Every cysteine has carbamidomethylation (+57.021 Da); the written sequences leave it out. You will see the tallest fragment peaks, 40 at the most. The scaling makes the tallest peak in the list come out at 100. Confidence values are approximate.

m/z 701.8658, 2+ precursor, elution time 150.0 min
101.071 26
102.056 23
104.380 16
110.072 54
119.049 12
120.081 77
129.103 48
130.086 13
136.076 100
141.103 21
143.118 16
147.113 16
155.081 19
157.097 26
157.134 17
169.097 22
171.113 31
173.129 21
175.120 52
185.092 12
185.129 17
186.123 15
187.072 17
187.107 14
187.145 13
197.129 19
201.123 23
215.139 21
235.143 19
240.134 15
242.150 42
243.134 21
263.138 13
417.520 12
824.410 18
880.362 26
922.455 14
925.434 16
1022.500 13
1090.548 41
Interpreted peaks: 175.120 y1 | 922.455 y8 | 1090.548 y10 | 171.113 b2 | 242.150 b3 | 143.118 a2 | 240.134 internal-AAP | 101.071 Q immonium | 120.081 F immonium
Likeliest peptide: IGAAPAAGQAFSWR
P(correct): 90%
Modifications: none
Molecular formula: C64H95N19O17
Precursor mass error: +1.2 ppm
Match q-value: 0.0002
Taxon: Bordetella bronchiseptica
Measured neutral mass: 1401.717 Da
Order not fixed by the main ion series: I1-G2, P5-A6, A7-W13

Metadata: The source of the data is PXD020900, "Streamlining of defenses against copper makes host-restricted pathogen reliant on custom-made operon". The sample analysed here came from Bordetella bronchiseptica. Sample conditions: material: cells; medium: Stainer-Scholte medium. The protease here was trypsin. Data acquired on Q Exactive.